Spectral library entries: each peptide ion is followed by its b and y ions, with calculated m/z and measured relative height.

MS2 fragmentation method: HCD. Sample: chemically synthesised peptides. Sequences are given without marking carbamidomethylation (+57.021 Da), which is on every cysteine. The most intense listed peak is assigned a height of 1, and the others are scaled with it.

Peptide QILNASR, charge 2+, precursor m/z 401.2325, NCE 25
	175.119, int 0.05 y1
	242.150, int 0.08 b2
	262.151, int 0.12 y2
	280.661, int 0.14 y5²⁺
	333.188, int 0.27 y3
	355.234, int 0.01 b3
	447.231, int 0.70 y4
	560.315, int 1.00 y5
	673.399, int 0.06 y6

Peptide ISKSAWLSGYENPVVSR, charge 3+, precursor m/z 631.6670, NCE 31
	175.119, int 0.05 y1
	201.123, int 0.05 b2
	262.151, int 0.13 y2
	279.174, int 0.30 y5²⁺
	336.195, int 0.05 y6²⁺
	337.187, int 0.01 b6²⁺
	361.219, int 0.22 y3
	393.729, int 0.02 b7²⁺
	416.250, int 0.02 b4
	460.288, int 0.15 y4
	465.756, int 0.02 b9²⁺
	482.248, int 0.01 y8²⁺
	487.287, int 0.04 b5
	557.341, int 1.00 y5
	671.383, int 0.49 y6
	673.367, int 0.21 b6
	786.451, int 0.12 b7
	800.426, int 0.37 y7
	873.483, int 0.04 b8
	890.455, int 0.04 y16²⁺
	930.504, int 0.15 b9
	963.489, int 0.10 y8
	1020.511, int 0.19 y9
	1093.568, int 0.05 b10
	1107.543, int 0.24 y10
	1220.627, int 0.03 y11
	1222.610, int 0.05 b11
	1336.653, int 0.04 b12

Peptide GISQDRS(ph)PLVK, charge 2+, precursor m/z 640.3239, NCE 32
	147.113, int 1.00 y1
	171.113, int 0.20 b2
	246.181, int 0.60 y2
	258.145, int 0.09 b3
	359.265, int 0.04 y3
	456.318, int 0.62 y4
	501.230, int 0.05 b5
	517.737, int 0.03 b9²⁺
	555.271, int 0.23 y9²⁺
	611.813, int 0.03 y10²⁺
	623.316, int 0.04 y5
	657.331, int 0.09 b6
	779.418, int 0.10 y6
	824.330, int 0.26 b7
	1034.467, int 0.44 b9
	1109.535, int 0.07 y9
	1133.535, int 0.39 b10

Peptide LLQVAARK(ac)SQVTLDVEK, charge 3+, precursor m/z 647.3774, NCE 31
	147.113, int 0.20 y1
	227.175, int 0.30 b2
	276.155, int 0.18 y2
	355.234, int 0.29 b3
	375.224, int 0.21 y3
	454.302, int 0.04 b4
	490.251, int 0.13 y4
	505.311, int 0.01 b9²⁺
	525.340, int 0.02 b5
	603.335, int 0.10 y5
	672.878, int 0.08 y11²⁺
	704.383, int 0.27 y6
	708.396, int 0.20 y12²⁺
	743.915, int 0.83 y13²⁺
	752.478, int 0.02 b7
	783.454, int 0.10 b14²⁺
	793.449, int 0.82 y14²⁺
	803.451, int 0.17 y7
	857.478, int 1.00 y15²⁺
	914.020, int 0.15 y16²⁺
	931.509, int 0.04 y8
	1018.542, int 0.05 y9
	1137.674, int 0.02 b10

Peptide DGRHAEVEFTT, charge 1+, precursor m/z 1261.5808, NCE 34
	329.157, int 0.42 b3
	466.216, int 0.13 b4
	537.253, int 0.10 b5
	666.295, int 0.40 b6
	765.364, int 0.08 b7
	796.372, int 0.06 y7
	894.406, int 0.45 b8
	933.431, int 0.16 y8
	1041.475, int 0.09 b9
	1089.532, int 0.06 y9
	1142.522, int 0.15 b10
	1146.554, int 1.00 y10